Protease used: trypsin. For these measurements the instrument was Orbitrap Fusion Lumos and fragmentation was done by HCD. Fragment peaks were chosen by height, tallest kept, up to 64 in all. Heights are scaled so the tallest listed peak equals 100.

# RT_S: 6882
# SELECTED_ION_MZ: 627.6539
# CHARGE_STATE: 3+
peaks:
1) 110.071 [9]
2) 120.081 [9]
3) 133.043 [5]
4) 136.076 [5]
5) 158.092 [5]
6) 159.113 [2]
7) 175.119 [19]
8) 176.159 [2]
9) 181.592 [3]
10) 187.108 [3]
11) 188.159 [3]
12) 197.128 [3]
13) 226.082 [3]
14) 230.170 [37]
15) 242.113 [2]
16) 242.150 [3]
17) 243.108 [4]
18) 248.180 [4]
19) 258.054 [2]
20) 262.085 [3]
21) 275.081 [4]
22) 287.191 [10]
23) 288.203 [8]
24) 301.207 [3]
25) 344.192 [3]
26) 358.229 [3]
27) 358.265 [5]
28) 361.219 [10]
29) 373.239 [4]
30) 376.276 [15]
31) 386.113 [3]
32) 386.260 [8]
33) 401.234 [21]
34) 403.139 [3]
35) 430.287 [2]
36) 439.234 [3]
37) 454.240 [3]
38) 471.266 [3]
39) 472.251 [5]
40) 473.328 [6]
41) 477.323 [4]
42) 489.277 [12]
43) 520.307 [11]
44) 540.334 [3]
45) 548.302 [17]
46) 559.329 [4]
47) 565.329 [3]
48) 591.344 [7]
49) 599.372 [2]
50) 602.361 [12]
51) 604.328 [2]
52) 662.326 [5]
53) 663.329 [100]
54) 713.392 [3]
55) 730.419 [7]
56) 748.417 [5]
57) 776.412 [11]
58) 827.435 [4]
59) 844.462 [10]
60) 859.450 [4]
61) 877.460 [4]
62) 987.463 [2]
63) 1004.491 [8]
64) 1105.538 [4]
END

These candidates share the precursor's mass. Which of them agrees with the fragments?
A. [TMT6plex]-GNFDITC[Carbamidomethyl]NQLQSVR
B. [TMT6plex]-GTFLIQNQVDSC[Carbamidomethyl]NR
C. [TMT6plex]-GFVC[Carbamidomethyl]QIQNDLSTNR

The answer is A, [TMT6plex]-GNFDITC[Carbamidomethyl]NQLQSVR. The number of matched b and y ions is 14 for A, 2 for B and 2 for C.

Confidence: 0.99
Peak assignments:
120.08	imm(F)
133.04	imm(C(cam))
158.09	y_1-NH3
159.11	int(SV-CO)
175.12	y_1
187.11	int(SV)
230.17	tag ion
242.15	int(QL)
243.11	int(NQ)
262.09	int(TC[Carbamidomethyl])
275.08	int(C[Carbamidomethyl]N)
287.19	b_1
344.19	y_3-NH3
361.22	y_3
373.24	a_2
401.23	b_2
403.14	int(C[Carbamidomethyl]NQ)
471.27	y_4-H2O
472.25	y_4-NH3
489.28	y_4
520.31	a_3
548.30	b_3
602.36	y_5
663.33	b_4
713.39	y_6-NH3
730.42	y_6
748.42	a_5
776.41	b_5
827.44	y_7-NH3
844.46	y_7
859.45	b_6-H2O
877.46	b_6
987.46	y_8-NH3
1004.49	y_8
1105.54	y_9